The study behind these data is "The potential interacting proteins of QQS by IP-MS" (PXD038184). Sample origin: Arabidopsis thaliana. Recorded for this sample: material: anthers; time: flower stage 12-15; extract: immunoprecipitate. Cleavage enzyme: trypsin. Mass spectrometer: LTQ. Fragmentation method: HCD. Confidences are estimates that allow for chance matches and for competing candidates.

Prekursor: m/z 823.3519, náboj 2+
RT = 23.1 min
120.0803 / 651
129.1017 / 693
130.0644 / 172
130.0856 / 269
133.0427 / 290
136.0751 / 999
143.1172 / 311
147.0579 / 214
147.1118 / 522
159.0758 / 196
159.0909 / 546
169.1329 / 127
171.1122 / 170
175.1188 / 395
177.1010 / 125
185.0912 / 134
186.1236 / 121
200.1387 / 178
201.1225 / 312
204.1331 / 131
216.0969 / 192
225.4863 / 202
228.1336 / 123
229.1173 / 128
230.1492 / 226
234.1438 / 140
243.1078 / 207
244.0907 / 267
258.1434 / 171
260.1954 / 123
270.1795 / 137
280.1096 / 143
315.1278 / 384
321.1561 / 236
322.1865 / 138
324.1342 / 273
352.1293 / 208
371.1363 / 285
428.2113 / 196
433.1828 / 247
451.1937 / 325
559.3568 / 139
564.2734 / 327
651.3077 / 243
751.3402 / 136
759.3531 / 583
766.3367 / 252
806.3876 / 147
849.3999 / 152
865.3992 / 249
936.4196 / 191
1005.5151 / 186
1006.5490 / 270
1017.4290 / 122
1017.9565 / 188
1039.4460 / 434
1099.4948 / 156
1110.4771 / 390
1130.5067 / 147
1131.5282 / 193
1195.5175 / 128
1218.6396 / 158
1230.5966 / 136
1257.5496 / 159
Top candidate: EVC(+57.02)FAC(+71.04)VDAEEFR
Match probability: 90%
PTMs: carbamidomethylation on C3 and propionamide on C6
Formula: C70H104N18O24S2
Error: -1.2 ppm
Cleavages seen: 9 of 12
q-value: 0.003
Neutral mass: 1644.689 Da
Residues whose order the peaks leave open: E1-V2, A9-E11
Peak annotations: immonium F at 120.0803, immonium C(cam) at 133.0427, y1 at 175.1188, a2 at 201.1225, b2 at 229.1173, y2 at 322.1865, b3-H2O at 371.1363, y5 at 651.3077, y6 at 766.3367, y7 at 865.3992, y8 at 1039.4460, y9 at 1110.4771, y10 at 1257.5496